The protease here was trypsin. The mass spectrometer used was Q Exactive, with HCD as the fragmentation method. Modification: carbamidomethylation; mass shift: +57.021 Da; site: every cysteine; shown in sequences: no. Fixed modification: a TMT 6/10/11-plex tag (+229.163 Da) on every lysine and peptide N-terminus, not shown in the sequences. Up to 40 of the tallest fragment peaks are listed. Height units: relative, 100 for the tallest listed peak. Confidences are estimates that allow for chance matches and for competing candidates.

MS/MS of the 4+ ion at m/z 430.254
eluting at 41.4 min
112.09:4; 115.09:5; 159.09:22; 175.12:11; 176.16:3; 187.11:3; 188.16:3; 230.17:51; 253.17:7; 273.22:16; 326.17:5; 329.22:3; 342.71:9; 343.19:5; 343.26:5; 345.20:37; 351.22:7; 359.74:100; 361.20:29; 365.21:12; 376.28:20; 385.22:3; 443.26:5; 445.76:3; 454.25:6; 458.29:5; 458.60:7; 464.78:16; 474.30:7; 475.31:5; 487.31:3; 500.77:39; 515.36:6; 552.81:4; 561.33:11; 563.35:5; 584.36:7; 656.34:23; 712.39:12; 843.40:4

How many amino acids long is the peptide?
10 residues long.

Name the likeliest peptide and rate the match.
  DLRDVGDWRK 99%

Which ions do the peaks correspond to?
y1 376.28, y3++ 359.74, y5++ 445.76, y7++ 552.81, y9+++ 458.60, b1 345.20, b2 458.29, b4++ 365.21, b6++ 443.26, b7++ 500.77, y2-NH3 515.36, y3-NH3++ 351.22, b4-NH3 712.39, WR internal 343.19, LRD internal 385.22, immonium R-NH3 112.09, immonium W 159.09, whole tag 230.17

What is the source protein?
Troponin I, fast skeletal muscle (Tnni2, P13412, Mus musculus), residues 154 to 163.

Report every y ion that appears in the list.
y1, y3, y5, y7 and y9.

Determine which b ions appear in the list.
b1, b2, b4, b6 and b7.